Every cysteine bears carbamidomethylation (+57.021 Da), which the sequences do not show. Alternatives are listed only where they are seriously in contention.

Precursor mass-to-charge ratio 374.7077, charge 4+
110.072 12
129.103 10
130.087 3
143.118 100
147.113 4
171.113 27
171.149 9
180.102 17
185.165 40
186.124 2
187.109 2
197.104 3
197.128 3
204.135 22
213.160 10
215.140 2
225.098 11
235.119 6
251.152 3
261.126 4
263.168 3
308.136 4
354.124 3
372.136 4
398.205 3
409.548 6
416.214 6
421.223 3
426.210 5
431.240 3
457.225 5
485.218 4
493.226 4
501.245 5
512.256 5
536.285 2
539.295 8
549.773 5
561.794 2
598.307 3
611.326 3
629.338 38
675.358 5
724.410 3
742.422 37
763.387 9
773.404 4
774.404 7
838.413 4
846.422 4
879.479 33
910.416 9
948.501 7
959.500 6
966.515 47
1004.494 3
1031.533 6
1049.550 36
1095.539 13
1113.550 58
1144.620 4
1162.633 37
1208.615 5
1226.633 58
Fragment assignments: 110.072 is H immonium | 129.103 is y1-H2O+ | 130.087 is y1-NH3+ | 143.118 is a2+ | 147.113 is y1+ | 171.113 is b2+ | 185.165 is int. VL-CO | 186.124 is y2-H2O+ | 187.109 is y2-NH3+ | 197.104 is int. SH-CO | 204.135 is y2+ | 213.160 is int. VL | 225.098 is int. SH | 251.152 is int. HL | 261.126 is int. LM[Oxidation] | 354.124 is int. M[Oxidation]SH-H2O | 372.136 is int. M[Oxidation]SH | 398.205 is y4-H2O+ | 409.548 is y11+++ | 416.214 is y4+ | 426.210 is int. GRPD | 431.240 is y8-H2O++ | 485.218 is int. LM[Oxidation]SH | 611.326 is y6-H2O+ | 629.338 is y6+ | 675.358 is b13++ | 724.410 is y7-H2O+ | 742.422 is y7+ | 879.479 is y8+ | 948.501 is y9-H2O+ | 966.515 is y9+ | 1049.550 is y10-CH4SO+ | 1095.539 is y10-H2O+ | 1113.550 is y10+ | 1162.633 is y11-CH4SO+ | 1208.615 is y11-H2O+ | 1226.633 is y11+
Candidate sequences:
  AVVLM[Oxidation]SHLGRPDGK (99%)
PTMs: oxidation on M5
Formula: C64H110N20O19S
Theoretical neutral mass: 1494.7977 Da
Precursor mass error: +2.7 ppm
Share of listed intensity explained: 82%
Bonds covered: 10 of 13
Protein: Phosphoglycerate kinase (SMACR_03048, A0A8S8ZW14)
Residues: 58-71
Measured neutral mass: 1494.802 Da

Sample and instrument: Taxonomy: Sordaria macrospora. Peptides were produced with trypsin as the protease.